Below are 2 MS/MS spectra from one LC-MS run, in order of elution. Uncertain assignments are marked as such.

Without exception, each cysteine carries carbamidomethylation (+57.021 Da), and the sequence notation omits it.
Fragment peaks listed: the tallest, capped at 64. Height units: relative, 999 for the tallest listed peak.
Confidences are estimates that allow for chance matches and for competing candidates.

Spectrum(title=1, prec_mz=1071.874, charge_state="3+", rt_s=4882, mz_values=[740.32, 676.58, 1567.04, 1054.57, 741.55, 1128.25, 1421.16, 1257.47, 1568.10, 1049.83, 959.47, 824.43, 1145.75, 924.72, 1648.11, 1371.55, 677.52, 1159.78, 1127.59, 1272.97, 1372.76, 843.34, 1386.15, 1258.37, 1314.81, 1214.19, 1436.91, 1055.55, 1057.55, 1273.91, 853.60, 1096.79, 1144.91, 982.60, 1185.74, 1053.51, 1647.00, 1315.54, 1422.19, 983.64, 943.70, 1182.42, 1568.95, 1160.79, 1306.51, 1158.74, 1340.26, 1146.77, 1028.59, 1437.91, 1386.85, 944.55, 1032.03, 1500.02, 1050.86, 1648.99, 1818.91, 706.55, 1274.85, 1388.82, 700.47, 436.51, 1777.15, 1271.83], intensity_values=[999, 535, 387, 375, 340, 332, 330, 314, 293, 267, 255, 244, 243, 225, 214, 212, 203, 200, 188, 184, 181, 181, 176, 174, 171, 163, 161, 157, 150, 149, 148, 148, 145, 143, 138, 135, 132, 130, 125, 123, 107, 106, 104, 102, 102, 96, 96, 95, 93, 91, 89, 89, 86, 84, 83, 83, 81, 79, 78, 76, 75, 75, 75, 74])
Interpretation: TTGIVLDSGDGVTHN(deam)VPIYEGYALPHAIM(ox)R, 0.80
Identified fragments: 700.47 -> b7 | 740.32 -> y6 | 853.60 -> y7 | 924.72 -> y8 | 959.47 -> b10 | 1128.25 -> y20 2+ | 1145.75 -> b22 2+ | 1185.74 -> y21 2+ | 1214.19 -> y22 2+ | 1257.47 -> y23 2+ | 1315.54 -> y24 2+ | 1421.16 -> y26 2+ | 1436.91 -> y12 | 1437.91 -> y12 M+1 | 1647.00 -> y14

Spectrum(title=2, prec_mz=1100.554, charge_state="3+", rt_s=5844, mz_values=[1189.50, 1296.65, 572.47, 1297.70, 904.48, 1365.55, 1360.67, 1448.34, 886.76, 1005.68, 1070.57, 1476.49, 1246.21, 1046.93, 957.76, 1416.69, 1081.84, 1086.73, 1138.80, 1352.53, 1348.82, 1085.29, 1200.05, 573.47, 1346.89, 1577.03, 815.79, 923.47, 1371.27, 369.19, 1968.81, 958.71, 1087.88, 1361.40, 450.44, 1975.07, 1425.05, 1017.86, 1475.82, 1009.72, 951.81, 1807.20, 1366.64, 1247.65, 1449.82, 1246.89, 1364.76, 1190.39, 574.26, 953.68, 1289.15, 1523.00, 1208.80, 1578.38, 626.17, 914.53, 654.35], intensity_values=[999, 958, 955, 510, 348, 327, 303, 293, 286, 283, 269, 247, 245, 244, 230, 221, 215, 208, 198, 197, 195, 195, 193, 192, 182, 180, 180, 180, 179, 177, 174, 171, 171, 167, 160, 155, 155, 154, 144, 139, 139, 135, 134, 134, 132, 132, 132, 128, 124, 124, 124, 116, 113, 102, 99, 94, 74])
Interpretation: TFTTQETITN(deam)AETAKEWFLEAAKDPSAVAK, 0.65
Identified fragments: 572.47 -> y6 | 573.47 -> y6 M+1 | 815.79 -> y8 | 886.76 -> y9 | 904.48 -> b24-H2O 3+ or b8-H2O | 957.76 -> y10 | 958.71 -> y10 M+1 | 1005.68 -> b9-H2O | 1081.84 -> y20 2+ | 1086.73 -> y11 | 1087.88 -> y11 M+1 | 1138.80 -> b10 | 1189.50 -> y22 2+ | 1200.05 -> y12 | 1246.21 -> y23 2+ | 1296.65 -> y24 2+ | 1346.89 -> y13 | 1352.53 -> y25-H2O 2+ | 1361.40 -> y25 2+ | 1364.76 -> b24 2+ | 1475.82 -> y27 2+

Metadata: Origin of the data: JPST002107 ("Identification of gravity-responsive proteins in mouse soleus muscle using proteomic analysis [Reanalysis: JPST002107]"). Source species: Mus musculus. Digested with trypsin. Fragmentation was carried out by CID, with LTQ Orbitrap Elite as the instrument. Low-resolution MS/MS; allow 0.5 m/z on fragment masses.